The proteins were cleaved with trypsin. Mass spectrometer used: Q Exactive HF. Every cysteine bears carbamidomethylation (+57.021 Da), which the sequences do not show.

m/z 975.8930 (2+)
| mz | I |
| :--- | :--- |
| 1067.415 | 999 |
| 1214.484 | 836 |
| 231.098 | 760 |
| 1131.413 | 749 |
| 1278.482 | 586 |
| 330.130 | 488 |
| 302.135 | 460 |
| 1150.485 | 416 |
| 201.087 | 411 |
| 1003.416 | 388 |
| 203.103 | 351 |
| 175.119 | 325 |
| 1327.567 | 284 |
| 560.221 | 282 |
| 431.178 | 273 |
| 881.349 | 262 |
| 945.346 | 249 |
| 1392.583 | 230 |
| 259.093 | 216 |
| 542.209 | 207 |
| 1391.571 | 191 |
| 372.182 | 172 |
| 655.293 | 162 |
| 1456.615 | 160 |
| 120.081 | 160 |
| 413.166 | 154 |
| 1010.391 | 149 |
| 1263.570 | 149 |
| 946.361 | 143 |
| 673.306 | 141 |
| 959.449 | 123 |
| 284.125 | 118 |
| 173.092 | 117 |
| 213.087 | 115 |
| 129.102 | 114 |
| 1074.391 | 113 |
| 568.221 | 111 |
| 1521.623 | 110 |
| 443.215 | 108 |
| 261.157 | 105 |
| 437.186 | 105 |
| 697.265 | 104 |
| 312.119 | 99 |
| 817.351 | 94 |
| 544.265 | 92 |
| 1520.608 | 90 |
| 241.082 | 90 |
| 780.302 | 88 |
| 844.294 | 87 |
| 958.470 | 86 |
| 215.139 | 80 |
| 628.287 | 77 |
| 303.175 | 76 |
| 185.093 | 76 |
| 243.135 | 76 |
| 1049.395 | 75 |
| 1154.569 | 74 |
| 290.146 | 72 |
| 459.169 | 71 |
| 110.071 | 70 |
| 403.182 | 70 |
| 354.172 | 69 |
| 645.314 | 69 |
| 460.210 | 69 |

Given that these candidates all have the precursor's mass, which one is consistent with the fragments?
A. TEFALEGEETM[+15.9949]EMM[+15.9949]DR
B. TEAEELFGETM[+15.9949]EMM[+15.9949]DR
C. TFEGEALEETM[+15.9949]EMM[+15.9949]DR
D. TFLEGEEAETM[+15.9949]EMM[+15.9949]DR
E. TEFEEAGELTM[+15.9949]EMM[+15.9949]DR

Answer: B
b and y ions matched in the spectrum: 9 for A, 17 for B, 8 for C, 8 for D and 8 for E.

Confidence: fairly confident
Close rivals: TEAEELFGETM[+15.9949]EM[+15.9949]MDR, doubtful
Identified fragments (best match):
120.081 imm(F)
173.092 internal-EA-CO
175.119 y1
201.087 internal-EA
203.103 a2
213.087 b2-H2O
215.139 internal-EL-CO
231.098 b2
241.082 internal-EE-H2O
243.135 internal-EL
259.093 internal-EE
284.125 b3-H2O
290.146 y2
302.135 b3
312.119 internal-EAE-H2O
330.130 internal-EAE
403.182 a4
413.166 b4-H2O
431.178 b4
437.186 y3
443.215 internal-AEEL
459.169 internal-EAEE
542.209 b5-H2O
560.221 b5
568.221 y4
645.314 a6
655.293 b6-H2O
673.306 b6
697.265 y5
780.302 y6-CH4SO
844.294 y6
881.349 y7-CH4SO
945.346 y7
1010.391 y8-CH4SO
1067.415 y9-CH4SO
1074.391 y8
1131.413 y9
1214.484 y10-CH4SO
1278.482 y10
1327.567 y11-CH4SO
1391.571 y11
1392.583 y11 isotope
1456.615 y12-CH4SO
1520.608 y12
1521.623 y12 isotope